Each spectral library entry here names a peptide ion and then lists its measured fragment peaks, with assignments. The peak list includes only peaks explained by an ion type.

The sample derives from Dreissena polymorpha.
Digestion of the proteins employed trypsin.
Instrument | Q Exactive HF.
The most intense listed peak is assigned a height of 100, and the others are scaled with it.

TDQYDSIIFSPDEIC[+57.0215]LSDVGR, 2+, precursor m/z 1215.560
BEGIN PEAKS
1) {1347.623, 100} <y12>
2) {1494.690, 99} <y13>
3) {1260.587, 97} <y11>
4) {1607.769, 96} <y14>
5) {331.208, 46} <y3>
6) {1048.505, 36} <y9>
7) {175.119, 25} <y1>
8) {805.336, 24} <b7-18>
9) {345.141, 24} <b3>
10) {806.380, 21} <y7>
11) {232.140, 17} <y2>
12) {1922.896, 16} <y17>
13) {919.463, 15} <y8>
14) {823.348, 15} <b7>
15) {533.271, 13} <y5>
16) {407.157, 12} <internal DQY>
17) {1721.853, 12} <y15 isotope>
18) {623.228, 11} <b5>
19) {646.351, 7} <y6>
20) {201.122, 7} <internal SI>
21) {244.092, 7} <internal DQ>
22) {446.237, 7} <y4>
23) {1720.862, 7} <y15>
24) {1807.882, 7} <y16>
25) {710.262, 7} <b6>
END PEAKS
Match probability: 99%